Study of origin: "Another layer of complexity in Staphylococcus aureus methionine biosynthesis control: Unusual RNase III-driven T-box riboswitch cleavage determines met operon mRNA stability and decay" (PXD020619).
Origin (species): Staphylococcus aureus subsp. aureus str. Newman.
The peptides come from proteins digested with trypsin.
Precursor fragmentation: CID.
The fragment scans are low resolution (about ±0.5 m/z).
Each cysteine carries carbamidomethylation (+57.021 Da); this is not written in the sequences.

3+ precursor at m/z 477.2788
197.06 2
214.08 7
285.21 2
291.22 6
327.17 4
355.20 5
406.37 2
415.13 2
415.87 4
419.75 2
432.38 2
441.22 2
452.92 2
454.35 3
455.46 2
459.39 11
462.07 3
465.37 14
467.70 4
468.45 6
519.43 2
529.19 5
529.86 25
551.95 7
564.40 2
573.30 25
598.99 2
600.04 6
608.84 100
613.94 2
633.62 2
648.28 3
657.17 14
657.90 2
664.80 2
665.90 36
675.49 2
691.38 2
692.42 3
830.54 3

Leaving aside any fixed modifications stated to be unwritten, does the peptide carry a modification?
Yes, this peptide carries a heavy SILAC label on K12 and a heavy SILAC label on K13.

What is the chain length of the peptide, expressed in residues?
Residues: 13.

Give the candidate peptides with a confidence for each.
VNASVEPTLIDK(+8.01)K(+8.01)
Assignment confidence: 99%
Other contenders: none

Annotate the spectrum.
214.08 → b2
285.21 → b3
291.22 → y2
355.20 → b4-NH3
415.87 → y7^2
529.86 → y9^2
573.30 → y10^2
608.84 → y11^2
657.17 → y12-H2O^2 or y12-NH3^2
665.90 → y12^2
830.54 → y7

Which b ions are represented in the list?
b2 and b3.

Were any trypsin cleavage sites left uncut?
Count: 0.

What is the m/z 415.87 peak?
What appears at m/z 415.87 is y7^2, namely the last 7 residues (PTLIDKK), charge 2+.